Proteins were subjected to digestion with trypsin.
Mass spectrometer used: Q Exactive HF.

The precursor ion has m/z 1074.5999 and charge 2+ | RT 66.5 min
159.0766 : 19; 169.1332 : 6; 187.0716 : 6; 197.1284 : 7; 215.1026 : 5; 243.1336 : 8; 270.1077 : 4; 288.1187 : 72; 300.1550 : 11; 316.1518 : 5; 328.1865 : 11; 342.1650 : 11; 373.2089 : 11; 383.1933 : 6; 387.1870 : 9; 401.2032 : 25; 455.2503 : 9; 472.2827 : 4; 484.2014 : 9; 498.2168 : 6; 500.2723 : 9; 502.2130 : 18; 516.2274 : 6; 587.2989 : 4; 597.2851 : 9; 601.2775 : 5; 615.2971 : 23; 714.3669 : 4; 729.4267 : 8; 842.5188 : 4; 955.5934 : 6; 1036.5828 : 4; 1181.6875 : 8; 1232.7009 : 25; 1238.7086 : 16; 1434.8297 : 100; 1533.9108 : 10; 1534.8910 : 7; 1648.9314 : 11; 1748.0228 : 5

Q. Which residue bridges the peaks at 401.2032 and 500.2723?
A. The step is 99.0691; valine (V) has residue mass 99.0684 and matches it.

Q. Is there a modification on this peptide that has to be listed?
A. None to report.

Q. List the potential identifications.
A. TGEIVDVPVGPELLGRVVDAL
Probability correct: 0.99

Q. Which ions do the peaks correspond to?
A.
729.4267: y7
842.5188: y8
955.5934: y9
1181.6875: y11
1238.7086: y12
1434.8297: y14
1533.9108: y15
1648.9314: y16
159.0766: b2
288.1187: b3
401.2032: b4
500.2723: b5
615.2971: b6
714.3669: b7
300.1550: y3-H2O
270.1077: b3-H2O
383.1933: b4-H2O
597.2851: b6-H2O
373.2089: a4
169.1332: internal VP-CO
187.0716: internal GE
197.1284: internal VP
215.1026: internal VD
243.1336: internal EI
328.1865: internal IVD

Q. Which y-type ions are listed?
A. y7, y8, y9, y11, y12, y14, y15 and y16.

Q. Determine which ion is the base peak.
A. m/z 1434.8297 is assigned as y14, that is, the last 14 residues (PVGPELLGRVVDAL), charge 1+.